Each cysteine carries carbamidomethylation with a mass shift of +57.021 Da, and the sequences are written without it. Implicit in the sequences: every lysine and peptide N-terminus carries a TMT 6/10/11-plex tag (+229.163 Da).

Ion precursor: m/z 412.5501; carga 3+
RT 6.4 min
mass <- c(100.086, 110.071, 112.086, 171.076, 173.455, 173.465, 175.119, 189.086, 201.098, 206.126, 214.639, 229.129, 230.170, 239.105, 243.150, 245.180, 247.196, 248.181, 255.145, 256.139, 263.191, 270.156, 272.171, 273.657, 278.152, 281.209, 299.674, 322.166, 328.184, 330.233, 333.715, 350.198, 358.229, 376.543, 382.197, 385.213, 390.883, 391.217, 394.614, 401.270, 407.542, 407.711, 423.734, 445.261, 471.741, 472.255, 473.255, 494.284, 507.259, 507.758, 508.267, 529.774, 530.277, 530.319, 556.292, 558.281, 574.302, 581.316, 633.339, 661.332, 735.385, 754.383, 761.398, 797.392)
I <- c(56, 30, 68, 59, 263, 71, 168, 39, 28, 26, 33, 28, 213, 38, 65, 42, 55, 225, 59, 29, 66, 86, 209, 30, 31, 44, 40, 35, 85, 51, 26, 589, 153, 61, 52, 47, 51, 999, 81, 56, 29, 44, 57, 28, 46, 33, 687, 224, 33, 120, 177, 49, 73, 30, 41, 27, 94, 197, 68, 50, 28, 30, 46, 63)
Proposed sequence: QDTSM[Oxidation]RPR
Match confidence: 99%
Mods: oxidation on M5 | Formula: C46[13C]4H87N16[15N]O17S | Calculated mass: 1234.6291 Da | Bond coverage: 7 of 7 | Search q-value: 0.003 | Source protein: Izumo sperm-egg fusion protein 4 (IZUMO4, Q1ZYL8) | Taxon: Homo sapiens
Labelled peaks:
391.217	prec-CH4SO(3+)
473.255	b2
350.198	y6-CH4SO(2+)
230.170	cleaved tag
272.171	y2
175.119	y1
358.229	b1
574.302	b3
633.339	a4
112.086	imm. R-NH3
255.145	y2-NH3
382.197	y6(2+)
330.233	a1
661.332	b4
556.292	b3-H2O
214.639	y3(2+)
445.261	a2
558.281	y4-NH3
206.126	y3-NH3(2+)

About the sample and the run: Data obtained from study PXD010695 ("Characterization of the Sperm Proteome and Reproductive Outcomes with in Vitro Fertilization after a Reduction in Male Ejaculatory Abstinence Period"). The sample derives from Homo sapiens. Sample conditions: material: sperm from semen; clinical group: normal. The proteins underwent trypsin digestion. MS/MS on Orbitrap Fusion, fragmentation by HCD.